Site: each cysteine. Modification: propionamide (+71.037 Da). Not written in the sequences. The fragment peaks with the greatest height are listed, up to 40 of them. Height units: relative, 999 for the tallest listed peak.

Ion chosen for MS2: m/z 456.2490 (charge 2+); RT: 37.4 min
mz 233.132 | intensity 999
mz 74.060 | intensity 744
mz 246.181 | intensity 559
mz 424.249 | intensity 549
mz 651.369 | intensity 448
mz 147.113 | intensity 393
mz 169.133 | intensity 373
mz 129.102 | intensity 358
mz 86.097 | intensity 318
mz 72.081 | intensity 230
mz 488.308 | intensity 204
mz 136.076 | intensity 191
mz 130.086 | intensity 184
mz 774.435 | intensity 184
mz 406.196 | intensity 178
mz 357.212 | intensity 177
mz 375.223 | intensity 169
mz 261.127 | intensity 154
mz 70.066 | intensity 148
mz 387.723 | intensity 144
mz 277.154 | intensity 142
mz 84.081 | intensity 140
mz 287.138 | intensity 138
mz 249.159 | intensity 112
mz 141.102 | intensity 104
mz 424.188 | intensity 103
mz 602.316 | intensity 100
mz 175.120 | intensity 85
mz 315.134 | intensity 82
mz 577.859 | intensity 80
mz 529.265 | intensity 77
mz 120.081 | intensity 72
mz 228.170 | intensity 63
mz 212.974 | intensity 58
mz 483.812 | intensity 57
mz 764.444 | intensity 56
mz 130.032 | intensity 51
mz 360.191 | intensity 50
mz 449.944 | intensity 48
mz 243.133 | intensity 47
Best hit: M[Oxidation]IYIEVK, probability 99%
Modified residues: oxidation on M1 | Chemical formula: C42H70N8O12S | From protein: Solute carrier family 22 member 2 (SLC22A2, E1BHW6) | Location: 536-542 | Taxon: Bos taurus | Neutral mass: 910.483 Da | Order taken from the database: M1-I2
Assignments: 72.08: immonium V | 84.08: immonium K-NH3 | 86.10: immonium L/I | 129.10: y1-H2O | 130.09: y1-NH3 | 136.08: immonium Y | 147.11: y1 | 228.17: y2-H2O | 233.13: a2 | 243.13: int(IE) | 246.18: y2 | 249.16: int(IY-CO) | 261.13: b2 | 277.15: int(IY) | 357.21: y3-H2O | 360.19: b3-CH4SO | 375.22: y3 | 406.20: int(YIE) | 424.19: b3 | 424.25: prec-CH4SO²⁺ | 488.31: y4 | 602.32: b5-CH4SO | 651.37: y5

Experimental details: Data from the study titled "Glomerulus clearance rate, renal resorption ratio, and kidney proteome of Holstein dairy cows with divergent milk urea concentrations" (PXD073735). The sample was prepared from Bos taurus. Sample conditions: strain: German Holstein; material: kidney cortex and medulla; medium: total mixed ration, 15% crude protein. Protease for the digest: trypsin. The instrument used was Q Exactive HF.